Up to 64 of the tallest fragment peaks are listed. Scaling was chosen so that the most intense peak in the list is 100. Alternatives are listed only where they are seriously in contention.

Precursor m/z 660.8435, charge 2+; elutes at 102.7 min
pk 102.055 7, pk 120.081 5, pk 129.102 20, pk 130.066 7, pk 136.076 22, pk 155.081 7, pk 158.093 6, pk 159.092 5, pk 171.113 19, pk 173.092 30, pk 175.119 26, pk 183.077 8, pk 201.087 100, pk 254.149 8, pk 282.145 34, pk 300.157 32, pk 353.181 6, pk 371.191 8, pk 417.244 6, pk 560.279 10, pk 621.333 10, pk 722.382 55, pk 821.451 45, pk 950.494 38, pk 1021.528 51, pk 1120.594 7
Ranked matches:
1) EAVAEVTGFIER	99%
Modifications: none
Monoisotopic mass: 1319.6721 Da
Error: +0.2 ppm
Protein: Intersectin-1 (itsn-1, A0A0K3AS36)
Precursor neutral mass: 1319.672 Da
Marked peaks: 102.06 (a1); 120.08 (imm(F)); 158.09 (y1-NH3); 171.11 (int AV); 173.09 (a2); 175.12 (y1); 183.08 (b2-H2O); 201.09 (b2); 282.15 (b3-H2O); 300.16 (b3); 353.18 (b4-H2O); 371.19 (b4); 417.24 (y3); 621.33 (y5); 722.38 (y6); 821.45 (y7); 950.49 (y8); 1021.53 (y9); 1120.59 (y10)

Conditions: Sample from Caenorhabditis elegans. Recorded for this sample: material: whole animals, neuronal proteins labelled by TurboID; genotype: pkc-1(nj3) loss of function; pan-neuronal TurboID; time: young adult; extract: streptavidin-enriched proteins, total peptides. Protein cleavage by trypsin. Which instrument and fragmentation? Q Exactive HF and HCD.